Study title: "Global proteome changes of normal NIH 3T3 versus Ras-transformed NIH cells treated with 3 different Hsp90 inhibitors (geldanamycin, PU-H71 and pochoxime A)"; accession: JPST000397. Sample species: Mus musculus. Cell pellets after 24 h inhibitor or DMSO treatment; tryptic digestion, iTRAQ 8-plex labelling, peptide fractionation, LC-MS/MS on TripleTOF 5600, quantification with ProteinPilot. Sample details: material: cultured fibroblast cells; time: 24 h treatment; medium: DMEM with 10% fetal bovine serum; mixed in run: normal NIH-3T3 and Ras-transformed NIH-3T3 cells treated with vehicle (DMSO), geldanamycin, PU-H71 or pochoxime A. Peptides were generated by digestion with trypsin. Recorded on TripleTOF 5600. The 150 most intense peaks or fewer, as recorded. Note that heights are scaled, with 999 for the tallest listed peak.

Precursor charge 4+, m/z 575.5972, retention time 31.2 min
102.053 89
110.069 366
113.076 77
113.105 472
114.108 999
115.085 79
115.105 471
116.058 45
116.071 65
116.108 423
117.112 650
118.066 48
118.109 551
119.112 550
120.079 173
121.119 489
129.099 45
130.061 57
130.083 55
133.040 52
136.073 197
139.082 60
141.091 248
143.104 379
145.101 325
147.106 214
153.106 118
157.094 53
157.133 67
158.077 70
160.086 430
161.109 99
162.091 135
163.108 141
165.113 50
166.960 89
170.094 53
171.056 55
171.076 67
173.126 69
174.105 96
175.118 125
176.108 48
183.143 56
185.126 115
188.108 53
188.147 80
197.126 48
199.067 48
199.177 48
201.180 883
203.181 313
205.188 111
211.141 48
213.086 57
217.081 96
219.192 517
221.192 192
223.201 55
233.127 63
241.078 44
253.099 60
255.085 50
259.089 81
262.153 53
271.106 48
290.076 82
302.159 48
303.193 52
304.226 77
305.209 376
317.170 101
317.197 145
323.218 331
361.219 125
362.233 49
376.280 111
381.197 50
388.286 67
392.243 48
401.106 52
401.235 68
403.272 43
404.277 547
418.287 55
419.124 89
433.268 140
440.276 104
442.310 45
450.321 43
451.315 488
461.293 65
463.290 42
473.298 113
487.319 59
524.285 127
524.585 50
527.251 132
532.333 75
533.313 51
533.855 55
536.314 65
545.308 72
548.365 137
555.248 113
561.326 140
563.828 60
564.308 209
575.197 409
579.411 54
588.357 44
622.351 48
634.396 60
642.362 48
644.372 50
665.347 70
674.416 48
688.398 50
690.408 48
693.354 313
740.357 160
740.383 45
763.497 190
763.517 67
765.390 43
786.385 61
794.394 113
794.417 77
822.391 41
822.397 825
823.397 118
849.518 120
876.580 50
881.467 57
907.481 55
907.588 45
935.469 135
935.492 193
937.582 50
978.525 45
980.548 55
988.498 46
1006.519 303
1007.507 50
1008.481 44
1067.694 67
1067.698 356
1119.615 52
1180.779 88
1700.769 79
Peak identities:
  451.315 y1
  442.310 y2²⁺
  1067.698 y4
  1180.779 y5
  404.277 b1
  564.308 b2
  693.354 b3
  822.397 b4
  935.492 b5
  1006.519 b6
  1119.615 b7
  988.498 b6-H2O
  376.280 a1
  536.314 a2
  665.347 a3
  794.394 a4
  907.481 a5
  978.525 a6
  419.124 int. C(+57.02)EE
  102.053 immonium E
  113.105 reporter
  114.108 reporter
  115.105 reporter
  116.108 reporter
  117.112 reporter
  118.109 reporter
  119.112 reporter
  121.119 reporter
  823.397 b4 iso1
Peptide candidates:
- (+304.21)-VC(+57.02)EEIAIIPSK(+304.21)K(+304.21): high
Modifications: an iTRAQ 8-plex tag on the N-terminus, carbamidomethylation on C2, an iTRAQ 8-plex tag on K11 and an iTRAQ 8-plex tag on K12; Matched intensity: 40%; From protein: Small ribosomal subunit protein eS17 (Rps17, P63276); Protein positions: 34-45; Observed mass: 2298.360 Da; Stretches of unproven order: P9-S10